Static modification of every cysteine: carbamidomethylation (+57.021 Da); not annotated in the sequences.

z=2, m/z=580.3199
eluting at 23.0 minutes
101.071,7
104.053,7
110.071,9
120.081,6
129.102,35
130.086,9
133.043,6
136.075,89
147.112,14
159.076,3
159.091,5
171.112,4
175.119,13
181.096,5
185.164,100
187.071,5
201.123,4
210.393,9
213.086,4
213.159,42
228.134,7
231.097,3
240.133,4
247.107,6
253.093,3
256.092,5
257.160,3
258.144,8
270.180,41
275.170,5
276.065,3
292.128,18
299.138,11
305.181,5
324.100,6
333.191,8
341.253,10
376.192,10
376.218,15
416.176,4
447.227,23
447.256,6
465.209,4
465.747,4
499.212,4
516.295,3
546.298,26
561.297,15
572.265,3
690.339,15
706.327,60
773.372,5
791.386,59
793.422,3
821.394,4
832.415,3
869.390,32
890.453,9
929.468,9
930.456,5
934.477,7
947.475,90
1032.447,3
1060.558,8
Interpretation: VLGVTENATQK
Confidence: almost certain, 99%
Calculated monoisotopic mass: 1158.6245 Da | Matched intensity: 54% | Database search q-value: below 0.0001 | Neutral mass: 1158.625 Da
Identified fragments:
  101.07 imm(Q)
  129.10 y1-H2O
  130.09 y1-NH3
  147.11 y1
  171.11 internal-LG
  185.16 a2
  201.12 internal-VT
  213.09 internal-TE-H2O
  213.16 b2
  231.10 internal-TE
  257.16 y2-H2O
  258.14 y2-NH3
  270.18 b3
  275.17 y2
  376.22 y3
  416.18 internal-TENA
  447.26 y4
  561.30 y5
  690.34 y6
  773.37 y7-H2O
  791.39 y7
  890.45 y8
  929.47 y9-H2O
  930.46 y9-NH3
  947.48 y9
  1060.56 y10

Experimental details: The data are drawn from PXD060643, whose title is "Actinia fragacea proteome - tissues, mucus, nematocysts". The material is from Actinia fragacea. Sample conditions: material: nematocysts; extract: SDT buffer protein extract, trypsin digest. Digestion was done with trypsin. Data were collected on Q Exactive HF.